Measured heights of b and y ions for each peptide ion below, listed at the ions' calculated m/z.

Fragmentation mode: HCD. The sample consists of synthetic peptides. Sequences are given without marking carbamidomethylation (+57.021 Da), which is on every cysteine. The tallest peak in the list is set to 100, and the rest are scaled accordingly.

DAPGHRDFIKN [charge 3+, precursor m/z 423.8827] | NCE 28
[133.061, 24] [y1]
[187.071, 39] [b2]
[261.156, 21] [y2]
[465.251, 11] [y7^2]
[493.762, 29] [y8^2]
[521.308, 3] [y4]
[542.288, 100] [y9^2]

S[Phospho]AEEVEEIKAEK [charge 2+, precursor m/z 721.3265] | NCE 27
[147.113, 20] [y1]
[239.043, 13] [b2]
[276.155, 10] [y2]
[347.193, 31] [y3]
[368.085, 29] [b3]
[473.266, 7] [y8^2]
[475.287, 32] [y4]
[497.128, 18] [b4]
[537.787, 22] [y9^2]
[588.372, 23] [y5]
[596.196, 6] [b5]
[602.309, 37] [y10^2]
[637.827, 21] [y11^2]
[717.414, 36] [y6]
[725.239, 2] [b6]
[846.457, 100] [y7]
[854.282, 3] [b7]
[945.525, 72] [y8]
[967.366, 2] [b8]
[1074.568, 75] [y9]
[1166.498, 2] [b10]
[1203.610, 9] [y10]
[1274.647, 1] [y11]
[1295.540, 6] [b11]

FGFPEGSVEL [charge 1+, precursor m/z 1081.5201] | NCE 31
[132.102, 2] [y1]
[205.097, 5] [b2]
[261.145, 5] [y2]
[352.166, 11] [b3]
[360.213, 2] [y3]
[449.218, 5] [b4]
[504.266, 4] [y5]
[578.261, 10] [b5]
[635.282, 8] [b6]
[722.314, 8] [b7]
[730.362, 100] [y7]
[821.383, 6] [b8]
[877.430, 12] [y8]
[950.425, 3] [b9]

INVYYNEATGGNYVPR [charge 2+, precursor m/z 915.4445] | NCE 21
[175.119, 3] [y1]
[228.134, 37] [b2]
[272.172, 100] [y2]
[327.203, 43] [b3]
[371.240, 21] [y3]
[490.266, 17] [b4]
[534.303, 7] [y4]
[648.346, 5] [y5]
[653.329, 12] [b5]
[670.815, 2] [y12^2]
[705.368, 10] [y6]
[752.347, 7] [y13^2]
[762.389, 33] [y7]
[767.372, 5] [b6]
[801.881, 11] [y14^2]
[858.902, 2] [y15^2]
[863.437, 30] [y8]
[896.415, 11] [b7]
[934.474, 31] [y9]
[967.452, 8] [b8]
[1063.517, 13] [y10]
[1068.500, 5] [b9]
[1125.521, 2] [b10]
[1177.560, 28] [y11]
[1182.543, 1] [b11]
[1296.585, 2] [b12]
[1340.623, 26] [y12]
[1459.649, 6] [b13]
[1503.686, 18] [y13]
[1558.717, 14] [b14]
[1602.755, 4] [y14]

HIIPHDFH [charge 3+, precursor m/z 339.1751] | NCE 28
[156.077, 100] [y1]
[251.150, 52] [b2]
[278.119, 12] [y4^2]
[299.677, 15] [b5^2]
[303.145, 44] [y2]
[326.646, 47] [y5^2]
[357.190, 25] [b6^2]
[364.234, 64] [b3]
[383.188, 7] [y6^2]
[418.172, 43] [y3]
[461.287, 10] [b4]
[555.231, 30] [y4]
[652.284, 34] [y5]

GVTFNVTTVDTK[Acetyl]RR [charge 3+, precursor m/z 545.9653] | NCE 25
[157.097, 9] [b2]
[258.145, 5] [b3]
[301.690, 2] [y4^2]
[359.204, 1] [y5^2]
[459.262, 2] [y7^2]
[509.786, 16] [y8^2]
[559.320, 13] [y9^2]
[602.373, 2] [y4]
[616.341, 55] [y10^2]
[689.875, 39] [y11^2]
[731.388, 3] [b13^2]
[740.399, 100] [y12^2]

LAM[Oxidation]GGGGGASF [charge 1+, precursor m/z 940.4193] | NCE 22
[332.164, 4] [b3]
[389.185, 3] [b4]
[438.198, 1] [y5]
[446.207, 11] [b5]
[495.220, 12] [y6]
[503.228, 18] [b6]
[552.241, 14] [y7]
[560.250, 19] [b7]
[609.263, 44] [y8]
[617.271, 27] [b8]
[688.308, 100] [b9]
[756.298, 44] [y9]
[775.340, 59] [b10]
[827.335, 7] [y10]

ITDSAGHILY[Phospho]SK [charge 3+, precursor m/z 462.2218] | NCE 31
[147.113, 19] [y1]
[215.139, 23] [b2]
[234.145, 25] [y2]
[420.704, 32] [y6^2]
[449.215, 29] [y7^2]
[477.174, 45] [y3]
[484.734, 23] [y8^2]
[528.250, 70] [y9^2]
[585.763, 76] [y10^2]
[590.259, 76] [y4]
[636.287, 100] [y11^2]
[682.315, 15] [b7]
[703.343, 64] [y5]
[795.400, 7] [b8]
[840.402, 24] [y6]
[897.423, 34] [y7]
[968.460, 11] [y8]
[1055.492, 14] [y9]
[1170.519, 2] [y10]

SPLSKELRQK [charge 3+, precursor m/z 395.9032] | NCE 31
[147.113, 4] [y1]
[185.092, 19] [b2]
[272.682, 22] [y4^2]
[298.176, 5] [b3]
[337.203, 3] [y5^2]
[385.208, 1] [b4]
[401.251, 22] [y6^2]
[431.272, 7] [y3]
[444.767, 88] [y7^2]
[456.269, 3] [b8^2]
[501.309, 100] [y8^2]
[520.298, 3] [b9^2]
[544.357, 18] [y4]
[549.835, 36] [y9^2]
[673.399, 30] [y5]
[801.494, 8] [y6]
[888.526, 14] [y7]
[1001.610, 1] [y8]

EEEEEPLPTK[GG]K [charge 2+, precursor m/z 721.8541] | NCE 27
[147.113, 4] [y1]
[259.092, 31] [b2]
[388.135, 16] [b3]
[389.251, 8] [y2]
[517.178, 9] [b4]
[587.351, 63] [y4]
[646.220, 13] [b5]
[700.435, 6] [y5]
[797.488, 100] [y6]
[856.357, 8] [b7]
[926.531, 10] [y7]
[1055.573, 9] [y8]
[1184.616, 9] [y9]